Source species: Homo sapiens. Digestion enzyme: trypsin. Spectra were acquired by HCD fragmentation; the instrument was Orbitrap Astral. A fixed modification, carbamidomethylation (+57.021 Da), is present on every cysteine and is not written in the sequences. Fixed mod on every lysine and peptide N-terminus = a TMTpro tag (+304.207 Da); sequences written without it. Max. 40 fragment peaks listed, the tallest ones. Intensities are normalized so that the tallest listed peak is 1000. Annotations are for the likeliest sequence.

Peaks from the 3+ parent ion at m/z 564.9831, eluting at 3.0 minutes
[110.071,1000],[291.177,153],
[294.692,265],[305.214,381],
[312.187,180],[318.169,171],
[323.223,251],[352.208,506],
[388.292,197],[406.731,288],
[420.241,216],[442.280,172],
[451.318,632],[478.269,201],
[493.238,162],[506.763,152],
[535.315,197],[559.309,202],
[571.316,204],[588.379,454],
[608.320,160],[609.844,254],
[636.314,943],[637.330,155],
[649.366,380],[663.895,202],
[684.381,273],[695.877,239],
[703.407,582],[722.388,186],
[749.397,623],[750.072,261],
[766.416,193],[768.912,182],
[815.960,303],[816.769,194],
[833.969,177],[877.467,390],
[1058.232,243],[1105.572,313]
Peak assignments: immonium H at 110.071; y2^2 at 294.692; tag ion at 305.214; y3^2 at 352.208; b1 at 420.241; y1 at 451.318; prec-NH3^3 at 559.309; y2 at 588.379; a3 at 608.320; b3 at 636.314; y3 at 703.407; b4 at 749.397; b5 at 877.467; b7 at 1105.572
What it could be:
#1 DESIQLDHK (prob. 99%)
Modified residues: only the fixed ones
Calculated mass: 1691.9339 Da
Explained intensity: 54%
Bonds covered: 7 of 8
Protein: Prolow-density lipoprotein receptor-related protein 1 (LRP1, Q07954)
Location: 1837-1845
Species: Homo sapiens
Measured neutral mass: 1691.927 Da
Termini: one end was not made by the enzyme
Order taken from the database: E2-S3